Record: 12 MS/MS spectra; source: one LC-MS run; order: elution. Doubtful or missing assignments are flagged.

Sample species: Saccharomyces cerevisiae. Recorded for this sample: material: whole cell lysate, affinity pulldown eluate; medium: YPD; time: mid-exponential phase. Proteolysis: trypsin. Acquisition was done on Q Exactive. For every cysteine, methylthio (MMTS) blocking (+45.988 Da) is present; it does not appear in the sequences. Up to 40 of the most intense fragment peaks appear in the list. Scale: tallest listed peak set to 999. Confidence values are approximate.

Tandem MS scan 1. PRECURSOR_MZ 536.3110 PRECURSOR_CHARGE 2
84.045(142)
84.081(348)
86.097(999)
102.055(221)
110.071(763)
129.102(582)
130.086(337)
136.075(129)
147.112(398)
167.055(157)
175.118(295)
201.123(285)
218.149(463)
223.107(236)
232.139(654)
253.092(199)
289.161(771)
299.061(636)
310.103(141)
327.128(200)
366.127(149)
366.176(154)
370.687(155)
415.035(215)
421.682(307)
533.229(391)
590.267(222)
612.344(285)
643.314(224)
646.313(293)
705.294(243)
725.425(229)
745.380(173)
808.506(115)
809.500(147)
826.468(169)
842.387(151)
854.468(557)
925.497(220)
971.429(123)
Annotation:
m/z 84.045: imm(E-H2O)
m/z 84.081: imm(K-NH3)
m/z 86.097: imm(L/I)
m/z 102.055: imm(E)
m/z 129.102: y1-H2O
m/z 130.086: y1-NH3
m/z 147.112: y1
m/z 201.123: y2-NH3
m/z 218.149: y2
m/z 612.344: b6
m/z 725.425: b7
m/z 826.468: a8
m/z 854.468: b8
m/z 925.497: b9
First choice: AIRDGVIEAK
ID confidence: 0.90
Modifications: none
Formula: C46H82N14O15
Calculated monoisotopic mass: 1070.6084 Da
Stretches of unproven order: A1-V6

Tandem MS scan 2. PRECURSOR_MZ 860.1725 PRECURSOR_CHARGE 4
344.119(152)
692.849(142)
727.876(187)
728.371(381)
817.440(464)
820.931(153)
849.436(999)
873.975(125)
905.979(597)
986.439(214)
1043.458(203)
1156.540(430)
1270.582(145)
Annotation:
m/z 344.119: int NND
m/z 727.876: y15^2+
m/z 817.440: y18-CH4SO^2+
m/z 820.931: y17^2+
m/z 849.436: y18^2+
m/z 873.975: y19-CH4SO^2+
m/z 905.979: y19^2+
m/z 986.439: b10
m/z 1043.458: b11
m/z 1156.540: b12
m/z 1270.582: b13
First choice: KGLAGGEDEEGLNNDQIGSVATSGIPARPAGGM(+15.99)PR
ID confidence: 0.90
Modifications: oxidation on M33
Formula: C141H233N45O53S
Calculated monoisotopic mass: 3436.6641 Da
Stretches of unproven order: K1-E10, N14-Q16, S19-V20, A21-R35

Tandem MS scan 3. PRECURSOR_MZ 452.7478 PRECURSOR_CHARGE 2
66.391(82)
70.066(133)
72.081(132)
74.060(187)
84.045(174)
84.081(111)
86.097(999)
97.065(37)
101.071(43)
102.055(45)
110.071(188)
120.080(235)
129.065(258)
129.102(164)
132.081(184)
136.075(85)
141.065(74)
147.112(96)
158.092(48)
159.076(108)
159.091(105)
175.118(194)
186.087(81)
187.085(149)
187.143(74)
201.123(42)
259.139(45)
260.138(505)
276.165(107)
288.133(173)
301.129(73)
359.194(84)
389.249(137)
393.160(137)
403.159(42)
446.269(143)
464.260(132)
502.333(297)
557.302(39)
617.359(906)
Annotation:
m/z 74.060: a1
m/z 86.097: imm(L/I)
m/z 158.092: y1-NH3
m/z 159.091: imm(W)
m/z 175.118: y1
m/z 259.139: y2-NH3
m/z 260.138: a2
m/z 276.165: y2
m/z 288.133: b2
m/z 389.249: y3
m/z 403.159: b3
m/z 502.333: y4
m/z 617.359: y5
First choice: TWDLITR
ID confidence: 0.99
Modifications: none
Formula: C41H65N11O12
Calculated monoisotopic mass: 903.4814 Da
Stretches of unproven order: T1-W2

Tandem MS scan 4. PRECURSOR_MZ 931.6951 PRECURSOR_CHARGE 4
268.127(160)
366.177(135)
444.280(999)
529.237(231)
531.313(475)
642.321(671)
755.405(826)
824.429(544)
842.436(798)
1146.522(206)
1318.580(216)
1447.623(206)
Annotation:
m/z 366.177: b3
m/z 444.280: y4
m/z 529.237: b4
m/z 531.313: y5
m/z 642.321: b5
m/z 755.405: b6
m/z 824.429: b7-H2O
m/z 842.436: b7
m/z 1447.623: y13
First choice: HLDYLLSPTSGPASDKHTQVEEGDDEEELSPLSK
ID confidence: 0.90
Modifications: none
Formula: C159H247N41O62
Calculated monoisotopic mass: 3722.7435 Da
Stretches of unproven order: H1-D3, P8-E21, E22-L29, P31-K34

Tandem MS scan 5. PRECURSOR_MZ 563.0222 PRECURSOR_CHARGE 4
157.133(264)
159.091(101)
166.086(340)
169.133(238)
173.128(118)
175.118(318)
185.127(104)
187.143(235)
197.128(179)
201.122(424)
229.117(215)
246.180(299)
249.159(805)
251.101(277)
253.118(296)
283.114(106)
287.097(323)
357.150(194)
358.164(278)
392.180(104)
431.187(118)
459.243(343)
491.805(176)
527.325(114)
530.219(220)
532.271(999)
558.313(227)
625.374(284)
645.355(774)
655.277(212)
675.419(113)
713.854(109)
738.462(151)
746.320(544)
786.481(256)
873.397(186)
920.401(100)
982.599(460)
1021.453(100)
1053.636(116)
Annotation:
m/z 157.133: a2
m/z 185.127: b2
m/z 246.180: y2
m/z 287.097: int GND
m/z 530.219: b9^2+
m/z 532.271: y5
m/z 645.355: y6
m/z 746.320: b13^2+
First choice: ALCHTSDREIFDGIIGNDVK
ID confidence: 0.90
Modifications: only the fixed ones
Formula: C95H153N27O32S2
Calculated monoisotopic mass: 2248.0616 Da
Stretches of unproven order: A1-L2, C3-E9, I10-G13, G16-D18, V19-K20

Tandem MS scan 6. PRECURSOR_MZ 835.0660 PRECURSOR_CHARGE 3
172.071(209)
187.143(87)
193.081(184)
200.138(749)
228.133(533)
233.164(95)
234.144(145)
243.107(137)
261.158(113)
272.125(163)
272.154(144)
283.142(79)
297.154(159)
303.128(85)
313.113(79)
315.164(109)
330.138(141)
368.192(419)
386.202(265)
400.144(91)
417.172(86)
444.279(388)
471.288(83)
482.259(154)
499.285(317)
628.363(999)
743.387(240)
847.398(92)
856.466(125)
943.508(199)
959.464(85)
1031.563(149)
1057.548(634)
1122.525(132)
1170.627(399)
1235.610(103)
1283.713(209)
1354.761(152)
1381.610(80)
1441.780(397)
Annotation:
m/z 172.071: b2
m/z 193.081: y2
m/z 303.128: y3-H2O
m/z 417.172: y4-H2O
m/z 1381.610: b12
First choice: GNFDTLYNNRGELFQIVSNQSS
ID confidence: 0.60
Runners-up: none of these (0.40)

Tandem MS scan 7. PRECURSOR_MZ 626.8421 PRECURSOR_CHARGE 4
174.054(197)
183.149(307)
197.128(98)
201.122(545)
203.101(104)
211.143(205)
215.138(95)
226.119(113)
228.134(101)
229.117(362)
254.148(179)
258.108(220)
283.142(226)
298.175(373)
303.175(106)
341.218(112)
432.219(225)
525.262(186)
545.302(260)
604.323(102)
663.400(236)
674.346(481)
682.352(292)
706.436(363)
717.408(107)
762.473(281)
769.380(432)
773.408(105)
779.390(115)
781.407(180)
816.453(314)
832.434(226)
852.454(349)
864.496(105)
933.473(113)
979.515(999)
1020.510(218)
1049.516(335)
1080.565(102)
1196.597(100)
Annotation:
m/z 203.101: b2
m/z 258.108: int AEG
m/z 298.175: b3-H2O
m/z 682.352: y6
m/z 769.380: y7
m/z 773.408: y15-H2O^2+
m/z 979.515: y9
m/z 1080.565: y10
First choice: TTIVVVAEGAIAADLTPISPSDVHK
ID confidence: 0.60
Runners-up: none of these (0.40)

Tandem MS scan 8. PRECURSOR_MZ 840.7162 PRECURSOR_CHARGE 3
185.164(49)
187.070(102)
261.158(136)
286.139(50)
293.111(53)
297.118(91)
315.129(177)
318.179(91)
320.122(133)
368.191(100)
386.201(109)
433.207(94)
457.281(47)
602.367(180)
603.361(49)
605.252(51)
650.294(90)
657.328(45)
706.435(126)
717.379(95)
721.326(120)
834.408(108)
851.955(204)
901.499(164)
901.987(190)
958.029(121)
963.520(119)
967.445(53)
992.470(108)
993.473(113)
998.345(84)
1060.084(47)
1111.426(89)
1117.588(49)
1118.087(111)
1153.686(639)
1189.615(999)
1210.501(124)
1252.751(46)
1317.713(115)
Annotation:
m/z 187.070: b2
m/z 261.158: y2
m/z 650.294: y5
m/z 657.328: y6-CH4SO
m/z 721.326: y6
m/z 834.408: y7
m/z 998.345: b9
m/z 1111.426: b10
m/z 1210.501: b11
First choice: EGHGCGTYFLVYEALIANQM(+15.99)NK
ID confidence: 0.90
Modifications: oxidation on M20
Formula: C110H166N28O34S3
Calculated monoisotopic mass: 2519.1283 Da
Stretches of unproven order: E1-G2, H3-F9, Y12-L15, N18-M20, N21-K22

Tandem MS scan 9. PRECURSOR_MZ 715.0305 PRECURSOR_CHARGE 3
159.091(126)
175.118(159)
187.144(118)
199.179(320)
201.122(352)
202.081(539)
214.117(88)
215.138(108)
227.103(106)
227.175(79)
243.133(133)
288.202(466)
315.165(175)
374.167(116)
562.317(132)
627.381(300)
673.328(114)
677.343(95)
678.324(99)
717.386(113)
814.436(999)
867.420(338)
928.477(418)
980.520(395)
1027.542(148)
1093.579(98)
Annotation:
m/z 159.091: imm(W)
m/z 175.118: y1
m/z 201.122: int SL
m/z 202.081: b2
m/z 214.117: int VN
m/z 215.138: int LE-CO
m/z 227.103: int EP
m/z 243.133: int LE
m/z 288.202: y2
m/z 315.165: b3
m/z 374.167: int PEF
m/z 673.328: int PEFWL
m/z 717.386: y6
m/z 814.436: y7
m/z 928.477: y8
m/z 1027.542: y9
First choice: SNLEPEFWLVNPSLNDLR
ID confidence: 0.90
Modifications: none
Formula: C97H147N25O30
Calculated monoisotopic mass: 2142.0746 Da
Stretches of unproven order: S1-N2, E4-L9, S13-D16

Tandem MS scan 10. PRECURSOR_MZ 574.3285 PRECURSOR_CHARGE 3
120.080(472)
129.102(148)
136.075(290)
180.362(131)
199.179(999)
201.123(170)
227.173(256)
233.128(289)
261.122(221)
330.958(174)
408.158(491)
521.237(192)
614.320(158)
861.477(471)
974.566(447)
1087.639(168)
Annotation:
m/z 129.102: y1-H2O
m/z 136.075: imm(Y)
m/z 199.179: a2
m/z 201.123: int LS
m/z 227.173: b2
m/z 233.128: int PY-CO
m/z 261.122: int PY
m/z 408.158: int PYM(+15.99)
m/z 861.477: y7
m/z 974.566: y8
m/z 1087.639: y9
First choice: ILPYM(+15.99)ILSYLHLTK
ID confidence: 0.90
Modifications: oxidation on M5
Formula: C83H133N17O20S
Calculated monoisotopic mass: 1719.9634 Da
Stretches of unproven order: P3-M5, S8-K14

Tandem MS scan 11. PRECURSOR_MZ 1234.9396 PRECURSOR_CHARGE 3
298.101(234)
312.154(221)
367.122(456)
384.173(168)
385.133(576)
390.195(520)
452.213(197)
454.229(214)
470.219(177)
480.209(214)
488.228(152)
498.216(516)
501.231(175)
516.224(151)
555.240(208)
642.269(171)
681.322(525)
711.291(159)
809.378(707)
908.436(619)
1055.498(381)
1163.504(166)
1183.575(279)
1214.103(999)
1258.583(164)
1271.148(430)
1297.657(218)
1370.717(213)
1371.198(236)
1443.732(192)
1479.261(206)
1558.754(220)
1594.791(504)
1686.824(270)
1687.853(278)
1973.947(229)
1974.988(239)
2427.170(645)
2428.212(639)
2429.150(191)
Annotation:
m/z 298.101: b3-H2O
m/z 385.133: b4-H2O
m/z 390.195: y3
m/z 454.229: int LPEN
m/z 498.216: b5-H2O
m/z 501.231: y4-NH3
m/z 516.224: b5
m/z 555.240: b6-H2O
m/z 642.269: b7-H2O
m/z 681.322: y5
m/z 809.378: y6
m/z 908.436: y7
m/z 1055.498: y8
m/z 1163.504: b12
m/z 1183.575: y9
m/z 1214.103: y20^2+
m/z 1258.583: b13-H2O
m/z 1370.717: y23^2+
m/z 1443.732: y11
m/z 1558.754: y12
m/z 1686.824: y13
First choice: EGESLGSSSESLLPENISTVKDFLQFVQYQNEK
ID confidence: 0.90
Modifications: none
Formula: C162H252N40O59
Calculated monoisotopic mass: 3701.7948 Da
Stretches of unproven order: E1-L5, G6-E10, S11-L12, P14-V20, F23-L24, Y29-Q30, N31-K33

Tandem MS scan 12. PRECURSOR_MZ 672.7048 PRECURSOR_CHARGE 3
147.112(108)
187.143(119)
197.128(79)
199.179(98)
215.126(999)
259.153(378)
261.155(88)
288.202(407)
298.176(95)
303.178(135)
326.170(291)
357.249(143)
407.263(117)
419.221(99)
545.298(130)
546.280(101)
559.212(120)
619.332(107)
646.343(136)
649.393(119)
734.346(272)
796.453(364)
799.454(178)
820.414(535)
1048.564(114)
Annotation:
m/z 147.112: y1
m/z 261.155: y2
m/z 298.176: a3
m/z 326.170: b3
m/z 419.221: y4
m/z 619.332: y6
m/z 649.393: b6
m/z 796.453: b7
m/z 820.414: y8
First choice: IPDLPIFVSTLSNSLASNK
ID confidence: 0.90
Modifications: none
Formula: C91H150N22O29
Calculated monoisotopic mass: 2015.0939 Da
Stretches of unproven order: I1-D3, L4-I6, V8-L11, S12-N13, S14-L15, A16-S17